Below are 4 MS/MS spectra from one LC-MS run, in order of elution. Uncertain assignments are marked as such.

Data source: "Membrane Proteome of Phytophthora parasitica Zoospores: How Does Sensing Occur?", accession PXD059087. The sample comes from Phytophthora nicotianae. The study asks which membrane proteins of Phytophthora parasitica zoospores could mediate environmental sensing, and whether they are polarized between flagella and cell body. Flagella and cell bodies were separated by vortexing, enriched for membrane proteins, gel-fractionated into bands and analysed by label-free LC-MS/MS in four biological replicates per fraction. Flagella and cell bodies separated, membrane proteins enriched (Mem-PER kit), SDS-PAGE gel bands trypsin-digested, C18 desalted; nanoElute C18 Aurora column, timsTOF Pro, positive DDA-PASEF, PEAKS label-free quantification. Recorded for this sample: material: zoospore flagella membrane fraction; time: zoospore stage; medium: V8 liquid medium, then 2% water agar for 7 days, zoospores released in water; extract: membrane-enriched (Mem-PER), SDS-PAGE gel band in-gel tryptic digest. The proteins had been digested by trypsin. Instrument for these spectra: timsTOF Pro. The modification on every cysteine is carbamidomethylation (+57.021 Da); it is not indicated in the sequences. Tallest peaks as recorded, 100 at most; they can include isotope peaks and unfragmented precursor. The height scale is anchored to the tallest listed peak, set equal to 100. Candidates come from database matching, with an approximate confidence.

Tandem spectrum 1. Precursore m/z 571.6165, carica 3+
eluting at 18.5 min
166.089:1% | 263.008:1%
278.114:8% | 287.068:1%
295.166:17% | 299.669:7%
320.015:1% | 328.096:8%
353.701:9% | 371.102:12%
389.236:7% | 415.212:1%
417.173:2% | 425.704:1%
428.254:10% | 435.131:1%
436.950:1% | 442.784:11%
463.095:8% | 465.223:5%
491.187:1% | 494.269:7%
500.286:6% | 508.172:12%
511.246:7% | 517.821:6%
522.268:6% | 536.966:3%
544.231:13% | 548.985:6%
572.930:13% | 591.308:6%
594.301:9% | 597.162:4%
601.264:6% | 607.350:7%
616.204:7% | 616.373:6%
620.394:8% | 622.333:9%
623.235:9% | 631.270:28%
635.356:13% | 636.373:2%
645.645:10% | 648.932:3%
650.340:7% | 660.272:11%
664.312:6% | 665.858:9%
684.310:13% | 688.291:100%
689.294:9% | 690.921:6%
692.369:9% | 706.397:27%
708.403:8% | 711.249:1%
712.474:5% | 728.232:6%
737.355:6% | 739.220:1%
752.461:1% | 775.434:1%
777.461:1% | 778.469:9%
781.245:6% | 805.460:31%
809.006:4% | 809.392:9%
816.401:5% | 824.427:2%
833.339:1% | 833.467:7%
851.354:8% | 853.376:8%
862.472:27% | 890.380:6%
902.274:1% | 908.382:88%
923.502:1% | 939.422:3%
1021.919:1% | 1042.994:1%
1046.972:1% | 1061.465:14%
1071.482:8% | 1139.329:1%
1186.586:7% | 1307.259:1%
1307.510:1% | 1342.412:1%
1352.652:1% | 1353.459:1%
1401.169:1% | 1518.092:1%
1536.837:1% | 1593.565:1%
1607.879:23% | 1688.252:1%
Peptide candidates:
1. LDHGVLAVGYGSDN(-17.03)GQK - tentative, 45%
2. LDHGVLAVGYGSDNGQ(-17.03)K - doubtful, 25%
The doubt is over which residue is modified.
Explained peaks, taking the likeliest candidate: 688.291 y7, 908.382 y9, 805.460 b8, 631.270 y6, 706.397 b7, 862.472 b9, 1061.465 y11-17, 544.231 y5, 635.356 b6, 353.701 b7(2+), 689.294 y7 isotope, 851.354 y8, 278.114 int GYG, 522.268 b5, 890.380 y9-18, 417.173 y8-18(2+), 833.339 y8-18, 777.461 a8

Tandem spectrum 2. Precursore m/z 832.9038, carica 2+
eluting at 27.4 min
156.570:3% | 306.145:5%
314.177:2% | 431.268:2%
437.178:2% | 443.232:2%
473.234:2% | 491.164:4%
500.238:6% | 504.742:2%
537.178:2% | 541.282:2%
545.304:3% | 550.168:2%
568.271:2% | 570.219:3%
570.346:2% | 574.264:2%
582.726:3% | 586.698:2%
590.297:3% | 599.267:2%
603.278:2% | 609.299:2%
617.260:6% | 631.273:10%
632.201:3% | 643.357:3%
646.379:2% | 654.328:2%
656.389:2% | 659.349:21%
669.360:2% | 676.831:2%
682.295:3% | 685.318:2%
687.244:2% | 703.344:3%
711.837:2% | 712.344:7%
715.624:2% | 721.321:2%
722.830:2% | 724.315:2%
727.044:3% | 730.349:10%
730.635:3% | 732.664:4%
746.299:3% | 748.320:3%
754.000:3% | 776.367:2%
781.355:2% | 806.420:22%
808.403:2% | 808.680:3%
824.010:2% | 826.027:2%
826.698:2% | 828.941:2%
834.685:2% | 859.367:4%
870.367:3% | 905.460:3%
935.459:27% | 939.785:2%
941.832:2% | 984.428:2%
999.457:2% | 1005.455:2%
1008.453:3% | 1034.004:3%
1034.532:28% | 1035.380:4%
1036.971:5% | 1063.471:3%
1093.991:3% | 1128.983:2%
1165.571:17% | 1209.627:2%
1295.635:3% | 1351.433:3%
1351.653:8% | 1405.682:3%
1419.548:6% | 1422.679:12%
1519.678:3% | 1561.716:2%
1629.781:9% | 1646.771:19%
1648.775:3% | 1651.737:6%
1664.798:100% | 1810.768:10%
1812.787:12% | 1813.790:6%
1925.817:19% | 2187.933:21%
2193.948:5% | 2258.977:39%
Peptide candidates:
1. IQ(+0.98)AGEMVEFNNGNIK - confident, 99%
Calculated mass: 1663.7876 Da; Precursor mass error: +3.3 ppm; Stretches of unproven order: G4-E5, G12-K15
Explained peaks: 1664.798 parent, 1034.532 y9, 935.459 y8, 806.420 y7, 659.349 y6, 1165.571 y10, 1422.679 y13, 730.349 b7, 631.273 b6, 1351.653 y12, 712.344 b7-18, 500.238 b5, 545.304 y5, 776.367 y14(2+), 711.837 y13(2+), 431.268 y4, 314.177 b3

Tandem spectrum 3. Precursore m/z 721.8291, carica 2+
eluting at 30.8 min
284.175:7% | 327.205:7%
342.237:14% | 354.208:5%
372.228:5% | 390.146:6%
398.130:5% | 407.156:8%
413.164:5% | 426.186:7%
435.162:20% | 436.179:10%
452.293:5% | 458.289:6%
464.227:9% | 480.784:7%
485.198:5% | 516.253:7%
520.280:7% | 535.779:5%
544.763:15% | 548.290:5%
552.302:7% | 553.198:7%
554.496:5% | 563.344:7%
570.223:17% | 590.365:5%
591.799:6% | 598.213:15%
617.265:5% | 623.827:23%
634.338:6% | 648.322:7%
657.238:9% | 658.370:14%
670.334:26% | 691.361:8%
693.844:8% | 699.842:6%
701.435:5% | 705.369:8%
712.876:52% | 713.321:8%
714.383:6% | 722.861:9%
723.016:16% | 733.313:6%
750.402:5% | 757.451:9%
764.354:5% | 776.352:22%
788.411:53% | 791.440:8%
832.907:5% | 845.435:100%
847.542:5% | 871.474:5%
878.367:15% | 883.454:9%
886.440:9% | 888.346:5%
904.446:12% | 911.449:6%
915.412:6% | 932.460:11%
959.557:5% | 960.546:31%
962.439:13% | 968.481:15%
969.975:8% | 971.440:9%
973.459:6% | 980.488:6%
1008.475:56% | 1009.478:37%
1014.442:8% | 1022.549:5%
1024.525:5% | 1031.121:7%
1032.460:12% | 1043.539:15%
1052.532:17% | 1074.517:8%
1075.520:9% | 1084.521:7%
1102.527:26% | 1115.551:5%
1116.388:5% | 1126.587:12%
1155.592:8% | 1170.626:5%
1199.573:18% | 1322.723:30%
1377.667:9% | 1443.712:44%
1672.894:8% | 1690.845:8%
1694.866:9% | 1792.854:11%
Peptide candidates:
1. N(+0.98)GDFYGPGGIASMR - fairly confident, 90%
Calculated mass: 1441.6296 Da; Precursor mass error: +9.7 ppm; Stretches of unproven order: N1-F4, G9-I10, A11-R14
Explained peaks: 845.435 y9, 1008.475 y10, 788.411 y8, 1009.478 y10 isotope, 570.223 a5, 598.213 b5, 1032.460 b11-18, 464.227 y4, 691.361 y7, 713.321 parent-17(2+), 634.338 y6

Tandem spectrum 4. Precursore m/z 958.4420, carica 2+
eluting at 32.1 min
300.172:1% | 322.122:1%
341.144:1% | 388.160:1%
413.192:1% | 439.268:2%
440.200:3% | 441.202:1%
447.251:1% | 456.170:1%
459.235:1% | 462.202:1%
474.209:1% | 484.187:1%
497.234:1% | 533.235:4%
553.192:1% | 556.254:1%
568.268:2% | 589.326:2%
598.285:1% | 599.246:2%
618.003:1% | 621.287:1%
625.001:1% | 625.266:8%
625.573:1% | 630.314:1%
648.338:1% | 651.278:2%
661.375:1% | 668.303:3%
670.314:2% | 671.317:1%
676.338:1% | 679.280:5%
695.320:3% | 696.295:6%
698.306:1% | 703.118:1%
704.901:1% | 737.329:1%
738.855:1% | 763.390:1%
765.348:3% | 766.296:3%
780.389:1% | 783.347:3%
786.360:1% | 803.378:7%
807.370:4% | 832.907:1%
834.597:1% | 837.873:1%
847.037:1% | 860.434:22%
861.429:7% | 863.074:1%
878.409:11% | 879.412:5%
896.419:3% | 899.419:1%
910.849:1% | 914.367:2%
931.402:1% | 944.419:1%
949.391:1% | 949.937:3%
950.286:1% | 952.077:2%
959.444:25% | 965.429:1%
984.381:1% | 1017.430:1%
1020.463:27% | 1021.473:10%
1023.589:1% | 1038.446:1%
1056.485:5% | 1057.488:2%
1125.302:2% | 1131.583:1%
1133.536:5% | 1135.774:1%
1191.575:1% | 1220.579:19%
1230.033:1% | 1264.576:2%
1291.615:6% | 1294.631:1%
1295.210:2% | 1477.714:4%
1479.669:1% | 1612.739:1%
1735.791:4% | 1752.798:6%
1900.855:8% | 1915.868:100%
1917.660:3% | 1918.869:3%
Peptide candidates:
1. YFQN(+0.98)AASICPSSWVER - tentative, 55%
2. YFQ(+0.98)NAASICPSSWVER - tentative, 40%
The doubt is over which residue is modified.
Explained peaks, taking the likeliest candidate: 1915.868 parent, 1020.463 y8, 860.434 y7, 1220.579 y10, 878.409 b8-18, 1021.473 y8 isotope, 625.266 b5, 803.378 y14(2+), 1752.798 y15, 696.295 b6, 1291.615 y11, 879.412 b8-18 isotope, 1133.536 y9, 679.280 b6-17, 1735.791 y15-17, 783.347 b7, 896.419 b8, 766.296 b7-17, 949.937 parent-17(2+), 668.303 a6, 676.338 y5, 1612.739 b14, 763.390 y6, 1038.446 b9-18, 462.202 int FQN(+0.98)A